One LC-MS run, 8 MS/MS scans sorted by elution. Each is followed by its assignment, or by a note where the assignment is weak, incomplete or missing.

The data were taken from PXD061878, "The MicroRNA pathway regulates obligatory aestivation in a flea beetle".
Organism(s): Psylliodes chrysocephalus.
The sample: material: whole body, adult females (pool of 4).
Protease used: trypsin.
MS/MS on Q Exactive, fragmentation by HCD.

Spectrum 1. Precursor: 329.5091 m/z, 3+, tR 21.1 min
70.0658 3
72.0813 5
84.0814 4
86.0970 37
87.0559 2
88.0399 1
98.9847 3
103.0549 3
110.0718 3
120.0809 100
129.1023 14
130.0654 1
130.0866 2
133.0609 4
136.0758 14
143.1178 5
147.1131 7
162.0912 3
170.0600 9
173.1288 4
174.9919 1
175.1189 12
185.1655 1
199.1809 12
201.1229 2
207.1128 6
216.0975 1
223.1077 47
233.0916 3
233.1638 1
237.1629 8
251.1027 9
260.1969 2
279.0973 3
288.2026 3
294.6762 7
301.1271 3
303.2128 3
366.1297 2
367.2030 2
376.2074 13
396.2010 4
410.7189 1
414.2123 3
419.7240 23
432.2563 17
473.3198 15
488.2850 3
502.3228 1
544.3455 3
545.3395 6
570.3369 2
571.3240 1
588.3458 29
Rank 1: FSYDGLKR picked at isotope +1 99%
Assignments:
70.0658 3 ?
72.0813 5 ?
84.0814 4 imm. K-NH3
86.0970 37 imm. L/I
87.0559 2 ?
88.0399 1 imm. D
98.9847 3 ?
103.0549 3 ?
110.0718 3 ?
120.0809 100 imm. F
129.1023 14 ?
130.0654 1 ?
130.0866 2 ?
133.0609 4 ?
136.0758 14 imm. Y
143.1178 5 ?
147.1131 7 ?
162.0912 3 ?
170.0600 9 ?
173.1288 4 ?
174.9919 1 ?
175.1189 12 y1
185.1655 1 ?
199.1809 12 ?
201.1229 2 ?
207.1128 6 a2
216.0975 1 ?
223.1077 47 internal SY-CO
233.0916 3 internal SY-H2O
233.1638 1 ?
237.1629 8 y4++
251.1027 9 internal SY
260.1969 2 ?
279.0973 3 internal YD
288.2026 3 ?
294.6762 7 y5++
301.1271 3 ?
303.2128 3 y2
366.1297 2 internal SYD
367.2030 2 y6-H2O++
376.2074 13 y6++
396.2010 4 ?
410.7189 1 y7-H2O++
414.2123 3 ?
419.7240 23 y7++
432.2563 17 ?
473.3198 15 y4
488.2850 3 ?
502.3228 1 ?
544.3455 3 ?
545.3395 6 ?
570.3369 2 y5-H2O
571.3240 1 y5-NH3
588.3458 29 y5

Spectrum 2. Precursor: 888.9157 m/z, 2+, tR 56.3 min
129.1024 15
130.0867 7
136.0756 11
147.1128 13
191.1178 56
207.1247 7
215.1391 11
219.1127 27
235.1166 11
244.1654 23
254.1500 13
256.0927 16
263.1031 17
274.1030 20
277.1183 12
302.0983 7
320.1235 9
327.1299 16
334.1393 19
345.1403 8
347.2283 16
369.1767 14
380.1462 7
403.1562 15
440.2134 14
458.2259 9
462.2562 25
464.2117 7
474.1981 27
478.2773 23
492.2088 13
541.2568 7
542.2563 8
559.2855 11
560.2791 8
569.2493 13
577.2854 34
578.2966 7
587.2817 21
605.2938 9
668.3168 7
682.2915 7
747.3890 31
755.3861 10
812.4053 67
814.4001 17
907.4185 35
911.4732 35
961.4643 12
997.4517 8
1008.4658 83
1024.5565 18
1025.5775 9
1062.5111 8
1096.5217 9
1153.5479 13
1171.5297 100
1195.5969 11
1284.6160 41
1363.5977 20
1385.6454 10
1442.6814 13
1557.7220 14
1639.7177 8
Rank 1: AFDGTLYTC(cam)GIDDSLK picked at isotope +1 99%
Assignments:
129.1024 15 y1-H2O
130.0867 7 y1-NH3
136.0756 11 imm. Y
147.1128 13 y1
191.1178 56 a2
207.1247 7 ?
215.1391 11 internal TL
219.1127 27 b2
235.1166 11 ?
244.1654 23 ?
254.1500 13 ?
256.0927 16 internal DGT-H2O
263.1031 17 internal FD
274.1030 20 internal DGT
277.1183 12 ?
302.0983 7 ?
320.1235 9 internal FDG
327.1299 16 ?
334.1393 19 b3
345.1403 8 ?
347.2283 16 y3
369.1767 14 ?
380.1462 7 ?
403.1562 15 ?
440.2134 14 ?
458.2259 9 ?
462.2562 25 y4
464.2117 7 a5
474.1981 27 b5-H2O
478.2773 23 ?
492.2088 13 b5
541.2568 7 ?
542.2563 8 ?
559.2855 11 ?
560.2791 8 ?
569.2493 13 ?
577.2854 34 y5
578.2966 7 ?
587.2817 21 b6-H2O
605.2938 9 b6
668.3168 7 ?
682.2915 7 ?
747.3890 31 y7
755.3861 10 ?
812.4053 67 ?
814.4001 17 ?
907.4185 35 y8
911.4732 35 ?
961.4643 12 ?
997.4517 8 ?
1008.4658 83 y9
1024.5565 18 ?
1025.5775 9 ?
1062.5111 8 ?
1096.5217 9 ?
1153.5479 13 ?
1171.5297 100 y10
1195.5969 11 ?
1284.6160 41 y11
1363.5977 20 ?
1385.6454 10 ?
1442.6814 13 y13
1557.7220 14 y14
1639.7177 8 ?

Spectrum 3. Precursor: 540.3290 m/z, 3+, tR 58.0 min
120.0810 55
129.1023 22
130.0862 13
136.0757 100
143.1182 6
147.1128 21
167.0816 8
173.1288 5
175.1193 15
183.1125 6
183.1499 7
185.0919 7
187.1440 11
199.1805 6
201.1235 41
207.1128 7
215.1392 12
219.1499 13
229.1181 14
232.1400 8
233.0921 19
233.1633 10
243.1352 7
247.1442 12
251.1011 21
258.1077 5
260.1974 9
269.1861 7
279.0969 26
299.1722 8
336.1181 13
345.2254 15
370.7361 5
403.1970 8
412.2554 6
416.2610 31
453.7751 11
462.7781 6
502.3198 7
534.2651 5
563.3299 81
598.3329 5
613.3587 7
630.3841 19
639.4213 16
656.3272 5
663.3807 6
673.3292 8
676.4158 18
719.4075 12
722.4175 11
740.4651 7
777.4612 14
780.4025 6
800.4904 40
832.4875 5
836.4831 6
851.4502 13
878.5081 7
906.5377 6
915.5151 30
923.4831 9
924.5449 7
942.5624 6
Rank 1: KNIALVTTTIFALGR picked at isotope +1 99%
Assignments:
120.0810 55 imm. F
129.1023 22 ?
130.0862 13 ?
136.0757 100 ?
143.1182 6 ?
147.1128 21 ?
167.0816 8 ?
173.1288 5 ?
175.1193 15 y1
183.1125 6 ?
183.1499 7 ?
185.0919 7 ?
187.1440 11 ?
199.1805 6 ?
201.1235 41 ?
207.1128 7 ?
215.1392 12 ?
219.1499 13 ?
229.1181 14 ?
232.1400 8 y2
233.0921 19 ?
233.1633 10 ?
243.1352 7 ?
247.1442 12 ?
251.1011 21 ?
258.1077 5 ?
260.1974 9 ?
269.1861 7 ?
279.0969 26 ?
299.1722 8 internal NIA
336.1181 13 ?
345.2254 15 y3
370.7361 5 b7++
403.1970 8 ?
412.2554 6 b8-H2O++
416.2610 31 y4
453.7751 11 ?
462.7781 6 b9-H2O++
502.3198 7 ?
534.2651 5 ?
563.3299 81 y5
598.3329 5 ?
613.3587 7 ?
630.3841 19 ?
639.4213 16 b6
656.3272 5 ?
663.3807 6 ?
673.3292 8 ?
676.4158 18 y6
719.4075 12 ?
722.4175 11 ?
740.4651 7 b7
777.4612 14 y7
780.4025 6 ?
800.4904 40 ?
832.4875 5 ?
836.4831 6 ?
851.4502 13 ?
878.5081 7 y8
906.5377 6 ?
915.5151 30 ?
923.4831 9 ?
924.5449 7 b9-H2O
942.5624 6 b9

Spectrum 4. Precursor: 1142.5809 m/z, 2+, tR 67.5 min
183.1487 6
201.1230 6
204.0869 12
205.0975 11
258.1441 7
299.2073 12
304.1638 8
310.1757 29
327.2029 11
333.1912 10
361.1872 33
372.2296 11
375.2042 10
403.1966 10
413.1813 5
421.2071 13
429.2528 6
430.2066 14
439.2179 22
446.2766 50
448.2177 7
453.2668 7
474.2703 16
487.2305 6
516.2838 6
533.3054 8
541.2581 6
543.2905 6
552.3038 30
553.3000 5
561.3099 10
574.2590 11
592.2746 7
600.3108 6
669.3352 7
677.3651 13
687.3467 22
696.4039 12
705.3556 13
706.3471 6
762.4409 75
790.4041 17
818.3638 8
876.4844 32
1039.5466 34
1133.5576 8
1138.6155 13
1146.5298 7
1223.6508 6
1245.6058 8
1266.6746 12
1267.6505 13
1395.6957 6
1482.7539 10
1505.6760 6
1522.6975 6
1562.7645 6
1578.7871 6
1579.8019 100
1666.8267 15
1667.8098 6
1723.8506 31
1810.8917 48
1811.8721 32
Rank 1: FGVGISGSPSQQ(deam)VYNPILEYK 55% or FGVGISGSPSQ(deam)QVYNPILEYK 45%
Localization is not certain.
Assignments (first sequence):
183.1487 6 ?
201.1230 6 internal IS
204.0869 12 ?
205.0975 11 b2
258.1441 7 internal GIS
299.2073 12 ?
304.1638 8 b3
310.1757 29 y2
327.2029 11 internal GVGI
333.1912 10 a4
361.1872 33 b4
372.2296 11 ?
375.2042 10 ?
403.1966 10 ?
413.1813 5 ?
421.2071 13 y3-H2O
429.2528 6 ?
430.2066 14 ?
439.2179 22 y3
446.2766 50 a5
448.2177 7 ?
453.2668 7 ?
474.2703 16 b5
487.2305 6 ?
516.2838 6 ?
533.3054 8 a6
541.2581 6 internal PSQQ(deam)V
543.2905 6 b6-H2O
552.3038 30 y4
553.3000 5 ?
561.3099 10 b6
574.2590 11 ?
592.2746 7 ?
600.3108 6 b7-H2O
669.3352 7 ?
677.3651 13 a8
687.3467 22 b8-H2O
696.4039 12 ?
705.3556 13 b8
706.3471 6 ?
762.4409 75 y6
790.4041 17 y13++
818.3638 8 ?
876.4844 32 y7
1039.5466 34 y8
1133.5576 8 prec-H2O++
1138.6155 13 y9
1146.5298 7 b12
1223.6508 6 ?
1245.6058 8 b13
1266.6746 12 ?
1267.6505 13 y10
1395.6957 6 y11
1482.7539 10 y12
1505.6760 6 b15-NH3
1522.6975 6 b15
1562.7645 6 y13-NH3
1578.7871 6 ?
1579.8019 100 y13
1666.8267 15 y14
1667.8098 6 ?
1723.8506 31 y15
1810.8917 48 y16
1811.8721 32 ?

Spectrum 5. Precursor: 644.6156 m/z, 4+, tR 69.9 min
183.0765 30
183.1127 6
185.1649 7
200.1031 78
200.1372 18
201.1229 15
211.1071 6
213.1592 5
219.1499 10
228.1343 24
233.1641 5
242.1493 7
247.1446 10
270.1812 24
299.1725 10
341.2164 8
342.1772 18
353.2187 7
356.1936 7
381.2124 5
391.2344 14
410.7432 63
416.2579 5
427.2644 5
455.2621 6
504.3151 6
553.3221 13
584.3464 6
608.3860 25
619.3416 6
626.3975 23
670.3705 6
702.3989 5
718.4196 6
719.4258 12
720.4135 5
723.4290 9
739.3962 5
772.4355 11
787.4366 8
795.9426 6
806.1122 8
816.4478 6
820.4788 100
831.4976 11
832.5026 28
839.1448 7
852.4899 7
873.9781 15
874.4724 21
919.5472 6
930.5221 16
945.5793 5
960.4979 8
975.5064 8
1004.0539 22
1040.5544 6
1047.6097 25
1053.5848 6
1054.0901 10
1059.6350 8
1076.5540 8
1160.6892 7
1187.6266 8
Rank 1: AQVGIVFLDEVDKIGAVPGIHQLR picked at isotope +1 99%
Assignments:
183.0765 30 b2-NH3
183.1127 6 ?
185.1649 7 internal IV-CO
200.1031 78 b2
200.1372 18 internal QV-CO
201.1229 15 ?
211.1071 6 ?
213.1592 5 internal IV
219.1499 10 internal VF-CO
228.1343 24 internal QV
233.1641 5 ?
242.1493 7 internal QL
247.1446 10 internal VF
270.1812 24 internal VGI
299.1725 10 b3
341.2164 8 internal IGAV
342.1772 18 ?
353.2187 7 ?
356.1936 7 b4
381.2124 5 ?
391.2344 14 ?
410.7432 63 y7++
416.2579 5 y3
427.2644 5 ?
455.2621 6 ?
504.3151 6 ?
553.3221 13 y4
584.3464 6 ?
608.3860 25 ?
619.3416 6 ?
626.3975 23 ?
670.3705 6 ?
702.3989 5 ?
718.4196 6 ?
719.4258 12 ?
720.4135 5 ?
723.4290 9 y6
739.3962 5 ?
772.4355 11 ?
787.4366 8 ?
795.9426 6 ?
806.1122 8 ?
816.4478 6 ?
820.4788 100 y7
831.4976 11 ?
832.5026 28 ?
839.1448 7 ?
852.4899 7 ?
873.9781 15 y16++
874.4724 21 y16++ isotope
919.5472 6 y8
930.5221 16 y17++
945.5793 5 ?
960.4979 8 ?
975.5064 8 ?
1004.0539 22 y18++
1040.5544 6 ?
1047.6097 25 y10
1053.5848 6 y19++
1054.0901 10 y19++ isotope
1059.6350 8 ?
1076.5540 8 ?
1160.6892 7 y11
1187.6266 8 ?

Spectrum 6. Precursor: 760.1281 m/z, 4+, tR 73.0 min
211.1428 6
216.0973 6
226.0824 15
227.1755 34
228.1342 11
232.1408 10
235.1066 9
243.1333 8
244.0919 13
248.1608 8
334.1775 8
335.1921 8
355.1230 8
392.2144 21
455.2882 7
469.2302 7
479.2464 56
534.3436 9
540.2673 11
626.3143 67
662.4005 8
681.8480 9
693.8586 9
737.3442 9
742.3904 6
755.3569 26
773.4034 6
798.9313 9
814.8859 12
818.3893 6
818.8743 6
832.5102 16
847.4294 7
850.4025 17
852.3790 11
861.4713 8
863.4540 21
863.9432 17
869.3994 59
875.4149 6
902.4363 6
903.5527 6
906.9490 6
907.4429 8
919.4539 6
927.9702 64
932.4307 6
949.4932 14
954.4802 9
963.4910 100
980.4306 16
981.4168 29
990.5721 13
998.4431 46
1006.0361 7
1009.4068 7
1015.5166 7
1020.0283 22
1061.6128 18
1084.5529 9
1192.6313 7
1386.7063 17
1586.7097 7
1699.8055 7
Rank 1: LIIDKYDSMIGHPIEEAIENEFSGSTK picked at isotope +1 99%
Assignments:
211.1428 6 internal PI
216.0973 6 internal EN-CO
226.0824 15 internal EN-H2O
227.1755 34 b2
228.1342 11 ?
232.1408 10 ?
235.1066 9 internal FS
243.1333 8 internal IE
244.0919 13 internal EN
248.1608 8 y2
334.1775 8 ?
335.1921 8 y3
355.1230 8 ?
392.2144 21 y4
455.2882 7 b4
469.2302 7 internal PIEE
479.2464 56 y5
534.3436 9 ?
540.2673 11 internal PIEEA
626.3143 67 y6
662.4005 8 ?
681.8480 9 ?
693.8586 9 b12++
737.3442 9 y7-H2O
742.3904 6 b13++
755.3569 26 y7
773.4034 6 ?
798.9313 9 b14++
814.8859 12 ?
818.3893 6 ?
818.8743 6 ?
832.5102 16 ?
847.4294 7 ?
850.4025 17 ?
852.3790 11 y8-NH3
861.4713 8 b7
863.4540 21 b15++
863.9432 17 ?
869.3994 59 y8
875.4149 6 ?
902.4363 6 ?
903.5527 6 ?
906.9490 6 ?
907.4429 8 ?
919.4539 6 b16-NH3++
927.9702 64 b16++
932.4307 6 ?
949.4932 14 ?
954.4802 9 b17-H2O++
963.4910 100 b17++
980.4306 16 y9-H2O
981.4168 29 y9-NH3
990.5721 13 ?
998.4431 46 y9
1006.0361 7 ?
1009.4068 7 ?
1015.5166 7 ?
1020.0283 22 b18++
1061.6128 18 ?
1084.5529 9 b19++
1192.6313 7 b10
1386.7063 17 b12
1586.7097 7 ?
1699.8055 7 ?

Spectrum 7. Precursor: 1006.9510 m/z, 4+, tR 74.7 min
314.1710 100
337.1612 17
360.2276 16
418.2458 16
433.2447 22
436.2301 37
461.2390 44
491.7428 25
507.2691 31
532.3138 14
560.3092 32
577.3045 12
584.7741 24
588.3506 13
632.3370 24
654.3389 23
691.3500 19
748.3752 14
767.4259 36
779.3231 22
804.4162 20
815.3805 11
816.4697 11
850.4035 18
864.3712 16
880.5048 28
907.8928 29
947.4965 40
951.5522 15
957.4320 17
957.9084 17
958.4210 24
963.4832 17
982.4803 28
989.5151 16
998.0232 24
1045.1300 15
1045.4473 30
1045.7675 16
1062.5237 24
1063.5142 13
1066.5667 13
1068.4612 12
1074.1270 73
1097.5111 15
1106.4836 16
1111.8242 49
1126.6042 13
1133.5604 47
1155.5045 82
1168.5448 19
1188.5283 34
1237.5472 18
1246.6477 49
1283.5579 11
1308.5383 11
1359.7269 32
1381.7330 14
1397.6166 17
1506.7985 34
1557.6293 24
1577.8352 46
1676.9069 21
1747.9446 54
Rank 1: AELFVMISNFDDDRVDQDVSGIC(cam)NDADSFC(cam)GIKDR picked at isotope +1 95%
Assignments:
314.1710 100 b3
337.1612 17 ?
360.2276 16 internal LFV
418.2458 16 y3
433.2447 22 a4
436.2301 37 ?
461.2390 44 b4
491.7428 25 y8++
507.2691 31 ?
532.3138 14 a5
560.3092 32 b5
577.3045 12 ?
584.7741 24 y10++
588.3506 13 y5
632.3370 24 ?
654.3389 23 ?
691.3500 19 b6
748.3752 14 y6
767.4259 36 ?
779.3231 22 y13++
804.4162 20 ?
815.3805 11 ?
816.4697 11 ?
850.4035 18 ?
864.3712 16 y15++
880.5048 28 ?
907.8928 29 y16++
947.4965 40 ?
951.5522 15 ?
957.4320 17 y17++
957.9084 17 ?
958.4210 24 ?
963.4832 17 ?
982.4803 28 y8
989.5151 16 ?
998.0232 24 ?
1045.1300 15 y27+++
1045.4473 30 ?
1045.7675 16 ?
1062.5237 24 ?
1063.5142 13 ?
1066.5667 13 ?
1068.4612 12 ?
1074.1270 73 y28+++
1097.5111 15 y9
1106.4836 16 ?
1111.8242 49 y29+++
1126.6042 13 ?
1133.5604 47 ?
1155.5045 82 y30+++
1168.5448 19 y10
1188.5283 34 y31+++
1237.5472 18 y32+++
1246.6477 49 ?
1283.5579 11 y11
1308.5383 11 ?
1359.7269 32 ?
1381.7330 14 ?
1397.6166 17 y12
1506.7985 34 ?
1557.6293 24 y13
1577.8352 46 ?
1676.9069 21 ?
1747.9446 54 ?

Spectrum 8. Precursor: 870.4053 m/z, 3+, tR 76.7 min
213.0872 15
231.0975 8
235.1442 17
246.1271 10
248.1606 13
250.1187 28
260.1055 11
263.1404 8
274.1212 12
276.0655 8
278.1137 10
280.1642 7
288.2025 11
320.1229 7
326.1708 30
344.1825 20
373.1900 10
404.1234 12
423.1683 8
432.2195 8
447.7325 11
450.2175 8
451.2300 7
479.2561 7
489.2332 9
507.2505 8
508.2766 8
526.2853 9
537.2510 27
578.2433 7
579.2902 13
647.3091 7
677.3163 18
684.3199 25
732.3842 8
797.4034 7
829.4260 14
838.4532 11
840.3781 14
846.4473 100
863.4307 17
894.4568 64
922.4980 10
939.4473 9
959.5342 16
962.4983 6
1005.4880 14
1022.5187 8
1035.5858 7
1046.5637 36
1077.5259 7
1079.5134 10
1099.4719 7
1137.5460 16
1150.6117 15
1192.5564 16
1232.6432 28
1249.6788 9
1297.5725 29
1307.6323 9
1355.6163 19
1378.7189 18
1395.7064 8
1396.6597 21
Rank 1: VYDEGLYVC(cam)IVC(cam)DQPLFSSDTK picked at isotope +1 99%
Assignments:
213.0872 15 ?
231.0975 8 ?
235.1442 17 a2
246.1271 10 ?
248.1606 13 y2
250.1187 28 ?
260.1055 11 ?
263.1404 8 b2
274.1212 12 ?
276.0655 8 ?
278.1137 10 ?
280.1642 7 ?
288.2025 11 ?
320.1229 7 ?
326.1708 30 ?
344.1825 20 ?
373.1900 10 internal VC(cam)I
404.1234 12 internal C(cam)DQ
423.1683 8 internal YVC(cam)
432.2195 8 ?
447.7325 11 y8++
450.2175 8 y4
451.2300 7 ?
479.2561 7 ?
489.2332 9 ?
507.2505 8 ?
508.2766 8 ?
526.2853 9 ?
537.2510 27 y5
578.2433 7 ?
579.2902 13 ?
647.3091 7 ?
677.3163 18 b6
684.3199 25 y6
732.3842 8 ?
797.4034 7 y7
829.4260 14 ?
838.4532 11 ?
840.3781 14 b7
846.4473 100 ?
863.4307 17 ?
894.4568 64 y8
922.4980 10 ?
939.4473 9 b8
959.5342 16 ?
962.4983 6 ?
1005.4880 14 y9-NH3
1022.5187 8 y9
1035.5858 7 ?
1046.5637 36 ?
1077.5259 7 ?
1079.5134 10 ?
1099.4719 7 b9
1137.5460 16 y10
1150.6117 15 ?
1192.5564 16 ?
1232.6432 28 ?
1249.6788 9 ?
1297.5725 29 y11
1307.6323 9 ?
1355.6163 19 ?
1378.7189 18 ?
1395.7064 8 ?
1396.6597 21 ?